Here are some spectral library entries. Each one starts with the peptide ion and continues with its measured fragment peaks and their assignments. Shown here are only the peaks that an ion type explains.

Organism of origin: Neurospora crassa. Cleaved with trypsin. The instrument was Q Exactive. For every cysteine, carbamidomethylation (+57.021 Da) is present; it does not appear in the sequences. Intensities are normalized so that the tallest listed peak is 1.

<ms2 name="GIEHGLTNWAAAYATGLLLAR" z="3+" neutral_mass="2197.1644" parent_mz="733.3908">
<mz>110.072 136.076 143.118 159.092 175.120 207.113 235.108 246.157 359.241 472.326 496.241 504.750 531.756 585.411 607.323 642.433 743.480 814.517 822.413 977.581 1008.489 1048.619 1119.653 1221.600</mz>
<intensity>0.222 1.000 0.125 0.859 0.346 0.224 0.111 0.140 0.153 0.180 0.158 0.107 0.119 0.107 0.125 0.482 0.572 0.558 0.339 0.434 0.135 0.249 0.241 0.134</intensity>
<assignment>"immonium H" "immonium Y" "a2" "immonium W" "y1" "int AY-28" "int AY" "y2" "y3" "y4" "b9-17^2" "b9^2" "b10-17^2" "y5" "b6" "y6" "y7" "y8" "b8" "y9" "b9" "y10" "y11" "b12"</assignment>
</ms2>
Assignment confidence: 99%

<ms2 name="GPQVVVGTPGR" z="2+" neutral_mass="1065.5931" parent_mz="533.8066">
<mz>101.072 155.081 158.093 175.119 283.141 312.166 487.266 586.332 685.402 784.467</mz>
<intensity>0.373 0.126 0.148 1.000 0.163 0.132 0.200 0.250 0.282 0.160</intensity>
<assignment>"immonium Q" "b2" "y1-17" "y1" "b3" "y3-17" "y5" "y6" "y7" "y8"</assignment>
</ms2>
Assignment confidence: 99%